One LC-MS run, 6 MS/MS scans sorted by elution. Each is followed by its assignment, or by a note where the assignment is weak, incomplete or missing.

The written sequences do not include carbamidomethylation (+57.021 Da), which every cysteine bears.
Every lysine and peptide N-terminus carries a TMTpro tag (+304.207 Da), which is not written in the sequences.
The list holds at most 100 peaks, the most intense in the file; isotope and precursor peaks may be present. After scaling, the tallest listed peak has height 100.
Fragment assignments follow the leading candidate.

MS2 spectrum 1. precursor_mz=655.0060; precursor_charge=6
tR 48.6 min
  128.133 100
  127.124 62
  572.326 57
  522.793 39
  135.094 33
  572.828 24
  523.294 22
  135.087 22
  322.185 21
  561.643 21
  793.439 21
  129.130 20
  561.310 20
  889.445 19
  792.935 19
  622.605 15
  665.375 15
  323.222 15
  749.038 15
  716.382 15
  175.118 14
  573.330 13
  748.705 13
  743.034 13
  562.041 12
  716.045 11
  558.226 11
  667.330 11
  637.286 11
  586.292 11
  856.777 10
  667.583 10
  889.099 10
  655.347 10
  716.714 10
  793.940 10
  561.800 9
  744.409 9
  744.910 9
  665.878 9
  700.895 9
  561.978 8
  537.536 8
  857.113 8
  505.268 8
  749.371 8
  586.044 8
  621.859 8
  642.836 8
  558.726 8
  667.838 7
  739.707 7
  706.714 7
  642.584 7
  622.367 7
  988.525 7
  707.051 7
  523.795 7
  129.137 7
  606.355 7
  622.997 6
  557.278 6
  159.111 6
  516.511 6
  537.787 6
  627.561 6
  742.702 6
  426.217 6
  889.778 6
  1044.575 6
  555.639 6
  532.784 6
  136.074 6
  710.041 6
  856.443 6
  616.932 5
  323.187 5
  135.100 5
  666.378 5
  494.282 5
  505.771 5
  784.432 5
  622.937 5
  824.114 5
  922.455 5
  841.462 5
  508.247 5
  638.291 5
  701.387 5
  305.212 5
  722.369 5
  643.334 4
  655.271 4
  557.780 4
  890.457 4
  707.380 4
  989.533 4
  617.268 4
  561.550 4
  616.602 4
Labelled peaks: -
Candidate: unidentified

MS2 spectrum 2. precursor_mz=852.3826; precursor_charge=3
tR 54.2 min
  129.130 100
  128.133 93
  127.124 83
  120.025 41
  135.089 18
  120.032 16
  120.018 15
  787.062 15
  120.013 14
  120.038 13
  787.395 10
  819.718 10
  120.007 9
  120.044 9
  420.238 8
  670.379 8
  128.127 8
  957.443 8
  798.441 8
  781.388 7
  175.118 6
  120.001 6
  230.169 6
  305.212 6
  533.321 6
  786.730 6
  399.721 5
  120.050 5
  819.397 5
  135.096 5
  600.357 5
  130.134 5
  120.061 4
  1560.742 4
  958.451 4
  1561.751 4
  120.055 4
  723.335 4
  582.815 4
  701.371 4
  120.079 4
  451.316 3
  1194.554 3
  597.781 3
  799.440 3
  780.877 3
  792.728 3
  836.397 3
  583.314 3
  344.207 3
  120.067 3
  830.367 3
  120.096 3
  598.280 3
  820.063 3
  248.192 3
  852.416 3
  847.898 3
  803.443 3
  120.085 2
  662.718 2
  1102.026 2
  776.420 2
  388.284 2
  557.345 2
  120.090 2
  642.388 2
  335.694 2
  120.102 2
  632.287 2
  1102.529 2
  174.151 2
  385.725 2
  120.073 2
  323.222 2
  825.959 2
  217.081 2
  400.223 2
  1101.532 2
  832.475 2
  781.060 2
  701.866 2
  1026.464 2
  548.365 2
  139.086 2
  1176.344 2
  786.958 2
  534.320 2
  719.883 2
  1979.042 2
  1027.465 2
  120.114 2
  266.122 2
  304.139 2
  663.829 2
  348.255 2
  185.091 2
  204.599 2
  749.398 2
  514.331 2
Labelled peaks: -
Candidate: none found

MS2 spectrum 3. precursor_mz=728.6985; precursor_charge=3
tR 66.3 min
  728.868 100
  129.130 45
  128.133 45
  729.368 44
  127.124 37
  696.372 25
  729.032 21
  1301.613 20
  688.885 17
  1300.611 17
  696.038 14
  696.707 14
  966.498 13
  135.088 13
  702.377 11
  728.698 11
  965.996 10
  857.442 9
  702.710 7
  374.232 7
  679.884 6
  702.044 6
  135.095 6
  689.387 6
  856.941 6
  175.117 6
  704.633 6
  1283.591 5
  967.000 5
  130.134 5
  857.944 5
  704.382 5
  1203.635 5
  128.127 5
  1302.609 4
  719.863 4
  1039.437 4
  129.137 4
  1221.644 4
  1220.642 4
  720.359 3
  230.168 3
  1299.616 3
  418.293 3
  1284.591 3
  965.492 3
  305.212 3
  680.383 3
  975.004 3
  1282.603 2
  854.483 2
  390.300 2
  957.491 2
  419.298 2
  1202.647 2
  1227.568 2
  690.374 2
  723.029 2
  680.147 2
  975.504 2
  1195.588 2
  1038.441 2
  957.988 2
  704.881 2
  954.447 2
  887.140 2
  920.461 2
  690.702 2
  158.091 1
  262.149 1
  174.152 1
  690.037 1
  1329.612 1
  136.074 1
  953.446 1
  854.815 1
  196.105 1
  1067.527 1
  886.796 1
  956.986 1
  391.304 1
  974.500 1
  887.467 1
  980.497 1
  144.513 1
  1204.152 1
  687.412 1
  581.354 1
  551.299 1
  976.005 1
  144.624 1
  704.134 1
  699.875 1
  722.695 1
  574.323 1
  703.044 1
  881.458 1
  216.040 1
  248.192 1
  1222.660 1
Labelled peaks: 127.124 is tag reporter; 128.127 is tag reporter; 128.133 is tag reporter; 129.130 is tag reporter; 129.137 is tag reporter; 130.134 is tag reporter; 158.091 is y1-NH3; 175.117 is y1; 305.212 is whole tag; 551.299 is y10 2+; 574.323 is y6; 687.412 is y7; 696.038 is prec-H3PO4 3+; 696.372 is prec-H3PO4 3+ isotope; 696.707 is prec-H3PO4 3+ 2nd isotope; 722.695 is prec-H2O 3+; 723.029 is prec-NH3 3+; 728.698 is prec 3+; 729.032 is prec 3+ isotope; 729.368 is prec 3+ 2nd isotope; 856.941 is y16 2+; 857.442 is y16 2+ isotope; 857.944 is y16 2+ 2nd isotope; 954.447 is b6
Candidate: S(+79.97)PGNLTEREELAGSLAR
Match probability: 70%
Not ruled out: SPGNLT(+79.97)EREELAGSLAR, 5%; something else, 25%
Localization is not certain.

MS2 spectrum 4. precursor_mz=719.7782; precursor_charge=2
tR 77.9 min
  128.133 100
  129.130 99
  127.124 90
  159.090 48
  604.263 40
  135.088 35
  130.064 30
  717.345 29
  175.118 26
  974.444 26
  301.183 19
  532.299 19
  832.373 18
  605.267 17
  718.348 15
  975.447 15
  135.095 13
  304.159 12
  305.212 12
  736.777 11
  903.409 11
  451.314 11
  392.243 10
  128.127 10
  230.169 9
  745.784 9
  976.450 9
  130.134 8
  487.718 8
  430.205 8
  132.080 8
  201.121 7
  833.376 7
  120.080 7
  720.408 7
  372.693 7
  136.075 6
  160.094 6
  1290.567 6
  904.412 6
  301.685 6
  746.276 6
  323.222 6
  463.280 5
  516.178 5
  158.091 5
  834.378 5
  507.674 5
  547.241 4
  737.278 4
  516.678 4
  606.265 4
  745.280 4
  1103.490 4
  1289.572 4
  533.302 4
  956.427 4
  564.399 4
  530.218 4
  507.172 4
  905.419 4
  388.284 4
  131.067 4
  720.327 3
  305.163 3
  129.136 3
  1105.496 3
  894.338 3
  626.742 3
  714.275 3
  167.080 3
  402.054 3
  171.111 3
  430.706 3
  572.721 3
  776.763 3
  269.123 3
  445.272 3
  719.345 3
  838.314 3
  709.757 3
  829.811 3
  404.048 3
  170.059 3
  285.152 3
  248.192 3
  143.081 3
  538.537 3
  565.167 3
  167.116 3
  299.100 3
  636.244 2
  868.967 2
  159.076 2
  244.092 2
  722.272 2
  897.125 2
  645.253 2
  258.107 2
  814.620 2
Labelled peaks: -
Candidate: none found

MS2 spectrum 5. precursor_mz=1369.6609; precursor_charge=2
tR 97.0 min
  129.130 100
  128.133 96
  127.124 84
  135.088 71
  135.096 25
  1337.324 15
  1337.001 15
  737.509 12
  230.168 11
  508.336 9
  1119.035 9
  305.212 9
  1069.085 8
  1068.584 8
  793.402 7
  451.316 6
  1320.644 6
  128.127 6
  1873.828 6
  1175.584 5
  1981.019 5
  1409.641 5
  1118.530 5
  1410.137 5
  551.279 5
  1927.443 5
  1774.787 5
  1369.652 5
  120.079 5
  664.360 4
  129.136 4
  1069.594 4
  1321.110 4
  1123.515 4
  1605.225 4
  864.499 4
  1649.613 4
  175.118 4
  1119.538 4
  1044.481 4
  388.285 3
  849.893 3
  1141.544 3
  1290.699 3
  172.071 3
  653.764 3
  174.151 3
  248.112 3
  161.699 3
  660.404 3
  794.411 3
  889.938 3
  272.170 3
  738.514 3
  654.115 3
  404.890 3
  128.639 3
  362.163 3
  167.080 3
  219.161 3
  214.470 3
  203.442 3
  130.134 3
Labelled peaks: -
Candidate: unassigned

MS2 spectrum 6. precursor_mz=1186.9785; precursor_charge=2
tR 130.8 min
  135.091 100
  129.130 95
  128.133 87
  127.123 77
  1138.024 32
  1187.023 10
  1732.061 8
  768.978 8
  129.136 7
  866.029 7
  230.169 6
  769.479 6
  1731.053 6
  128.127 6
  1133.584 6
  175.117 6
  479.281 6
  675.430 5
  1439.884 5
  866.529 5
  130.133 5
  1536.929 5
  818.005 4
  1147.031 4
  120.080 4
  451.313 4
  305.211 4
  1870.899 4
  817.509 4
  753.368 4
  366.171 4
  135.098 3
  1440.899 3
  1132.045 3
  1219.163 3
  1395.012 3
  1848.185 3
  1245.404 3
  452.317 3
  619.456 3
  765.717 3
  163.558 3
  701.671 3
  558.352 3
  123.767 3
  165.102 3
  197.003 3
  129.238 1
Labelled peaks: -
Candidate: none found

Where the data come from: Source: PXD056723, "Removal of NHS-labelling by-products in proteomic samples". Species in the dataset: Homo sapiens and Bos taurus. The study develops a post-labelling treatment to reverse over-labelling of serine, threonine and tyrosine residues by NHS-ester isobaric (TMT) reagents, aiming to improve identification and quantitation. A BSA/casein digest was treated with methanol, ammonium hydroxide, hydroxylamine or methylamine, and TMTpro-labelled Expi293 human cell peptides were quenched with Tris, hydroxylamine or methylamine, then pooled and phospho-enriched to test compatibility with phosphopeptides. Protein digestion was performed with trypsin. Acquired on Orbitrap Ascend with HCD.